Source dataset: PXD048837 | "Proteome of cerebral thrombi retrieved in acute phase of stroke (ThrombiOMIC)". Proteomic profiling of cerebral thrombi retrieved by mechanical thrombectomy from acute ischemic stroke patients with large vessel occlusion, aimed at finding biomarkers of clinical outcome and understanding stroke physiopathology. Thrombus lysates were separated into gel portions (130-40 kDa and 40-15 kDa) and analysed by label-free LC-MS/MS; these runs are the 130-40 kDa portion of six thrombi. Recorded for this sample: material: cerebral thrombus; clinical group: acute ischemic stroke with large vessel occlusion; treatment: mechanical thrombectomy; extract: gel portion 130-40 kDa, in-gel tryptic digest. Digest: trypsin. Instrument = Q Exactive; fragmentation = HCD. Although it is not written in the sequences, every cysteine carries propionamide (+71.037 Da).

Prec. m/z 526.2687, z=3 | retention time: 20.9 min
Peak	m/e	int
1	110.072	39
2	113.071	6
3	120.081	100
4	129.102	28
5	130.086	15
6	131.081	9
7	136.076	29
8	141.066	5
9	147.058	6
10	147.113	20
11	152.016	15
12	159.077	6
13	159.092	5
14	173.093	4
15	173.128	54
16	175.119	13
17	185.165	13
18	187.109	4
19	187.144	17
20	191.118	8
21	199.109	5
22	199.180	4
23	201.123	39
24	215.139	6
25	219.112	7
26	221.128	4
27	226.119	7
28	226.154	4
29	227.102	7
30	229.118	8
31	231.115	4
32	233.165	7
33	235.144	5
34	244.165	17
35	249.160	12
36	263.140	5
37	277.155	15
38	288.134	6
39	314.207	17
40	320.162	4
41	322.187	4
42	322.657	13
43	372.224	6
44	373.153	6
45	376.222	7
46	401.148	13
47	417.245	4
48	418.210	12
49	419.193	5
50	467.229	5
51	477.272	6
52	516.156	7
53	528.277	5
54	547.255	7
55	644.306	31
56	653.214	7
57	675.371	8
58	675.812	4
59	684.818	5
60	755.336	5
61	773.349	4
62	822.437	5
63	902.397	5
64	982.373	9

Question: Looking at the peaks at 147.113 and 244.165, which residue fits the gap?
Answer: Observed difference: 97.052. Matching residue: proline (P). Residue mass: 97.053.

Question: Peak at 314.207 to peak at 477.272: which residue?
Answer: Spacing 163.065 -> tyrosine (Y), residue mass 163.063.

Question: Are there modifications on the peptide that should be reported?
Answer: None to report.

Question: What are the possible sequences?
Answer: SILYVVEEPECPK, 99%

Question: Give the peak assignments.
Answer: 129.102 is y1-18; 130.086 is y1-17; 136.076 is imm. Y; 147.113 is y1; 173.128 is a2; 201.123 is b2; 226.154 is y2-18; 244.165 is y2; 314.207 is b3; 322.657 is y5^2+; 376.222 is int LYV; 401.148 is int PEC; 418.210 is y3; 477.272 is b4; 547.255 is y4; 644.306 is y5; 755.336 is y6-18; 773.349 is y6; 902.397 is y7

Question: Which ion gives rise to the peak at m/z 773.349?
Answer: m/z 773.349: y6, the last 6 residues (EPECPK), charge 1+.

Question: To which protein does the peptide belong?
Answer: Integrin beta-3 (ITGB3, P05106), residues 703 to 715.

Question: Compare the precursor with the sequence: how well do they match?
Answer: Expected m/z 526.2691; deviation -0.7 ppm.